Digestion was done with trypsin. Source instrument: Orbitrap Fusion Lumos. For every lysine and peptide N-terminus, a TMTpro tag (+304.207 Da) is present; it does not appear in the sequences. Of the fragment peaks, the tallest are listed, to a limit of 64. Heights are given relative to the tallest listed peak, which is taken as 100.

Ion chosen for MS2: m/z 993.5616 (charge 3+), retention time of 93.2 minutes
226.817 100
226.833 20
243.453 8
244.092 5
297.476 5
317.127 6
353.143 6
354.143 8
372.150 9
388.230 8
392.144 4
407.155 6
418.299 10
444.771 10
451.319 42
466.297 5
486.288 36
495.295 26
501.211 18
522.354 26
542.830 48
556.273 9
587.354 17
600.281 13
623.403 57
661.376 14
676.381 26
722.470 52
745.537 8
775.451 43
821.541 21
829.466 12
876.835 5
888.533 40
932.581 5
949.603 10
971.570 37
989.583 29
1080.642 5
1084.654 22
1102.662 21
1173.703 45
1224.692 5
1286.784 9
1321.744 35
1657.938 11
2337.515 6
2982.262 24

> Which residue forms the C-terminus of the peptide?
The residue is lysine (K).

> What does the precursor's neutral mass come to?
That works out to 2977.663 Da: (m/z − 1.00728) × 3.

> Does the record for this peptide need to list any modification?
None to report.

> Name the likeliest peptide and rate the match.
IEEVLTLALQNEPSGMQVVTAK (99%)

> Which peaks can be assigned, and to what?
244.09: int(NE) | 317.13: int(GMQ) | 354.14: int(QNE-H2O) | 372.15: int(QNE) | 418.30: b1 | 451.32: y1 | 466.30: y6-H2O 2+ | 501.21: int(PSGMQ) | 522.35: y2 | 600.28: int(PSGMQV) | 623.40: y3 | 661.38: y10 2+ | 676.38: b3 | 722.47: y4 | 775.45: b4 | 821.54: y5 | 888.53: b5 | 949.60: y6 | 971.57: b6-H2O | 989.58: b6 | 1080.64: y7 | 1084.65: b7-H2O | 1102.66: b7 | 1173.70: b8 | 1224.69: y9 | 1286.78: b9 | 1321.74: y10 | 1657.94: b12

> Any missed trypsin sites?
It has none.

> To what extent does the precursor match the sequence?
Using the theoretical m/z of 993.5624, one obtains an error of -0.9 ppm.

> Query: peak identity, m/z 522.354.
The peak at m/z 522.354 is y2: the last 2 residues (AK), charge 1+.